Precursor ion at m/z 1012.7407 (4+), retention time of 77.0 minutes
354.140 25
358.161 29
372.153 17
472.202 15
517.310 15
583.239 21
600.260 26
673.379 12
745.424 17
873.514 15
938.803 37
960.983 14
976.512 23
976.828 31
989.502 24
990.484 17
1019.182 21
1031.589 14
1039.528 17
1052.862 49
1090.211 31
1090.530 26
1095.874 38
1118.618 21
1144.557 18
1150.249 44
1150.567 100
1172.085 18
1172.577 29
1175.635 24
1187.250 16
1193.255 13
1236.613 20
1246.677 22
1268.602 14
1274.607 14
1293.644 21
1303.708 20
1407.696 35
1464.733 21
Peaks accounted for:
354.140  int. ENQ-H2O
358.161  b3
372.153  int. ENQ
472.202  b4
517.310  y4
583.239  b5-NH3
600.260  b5
673.379  y12++
745.424  y6
873.514  y7
938.803  y25+++
960.983  y18++
976.512  y26+++
1019.182  y27+++
1031.589  y9
1052.862  y28+++
1095.874  y29+++
1118.618  y10
1150.249  y30+++
1172.085  y21++
1172.577  y21++ isotope
1236.613  y22++
1246.677  y11
1407.696  y25++
Best candidate: DIENQYETQITQIEH(cam)EVSSSGQEVQSSAKEVTQLR (0.30) or DIENQYETQITQIEHE(cam)VSSSGQEVQSSAKEVTQLR (0.20) or DIENQYETQITQIEHEVSSSGQE(cam)VQSSAKEVTQLR (0.20) or another sequence or form (0.30)
Too few site-determining ions to place the modification firmly.
Precursor neutral mass: 4046.934 Da

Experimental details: Source organism: Mus musculus. Recorded for this sample: strain: C57BL/6; material: forebrain; time: postnatal day 0; genotype: wild type; treatment: Ythdf2 antibody pull-down; extract: co-immunoprecipitation, in-gel digest. Protein digestion was performed with trypsin. Fragmentation by HCD; spectra measured on Q Exactive Plus.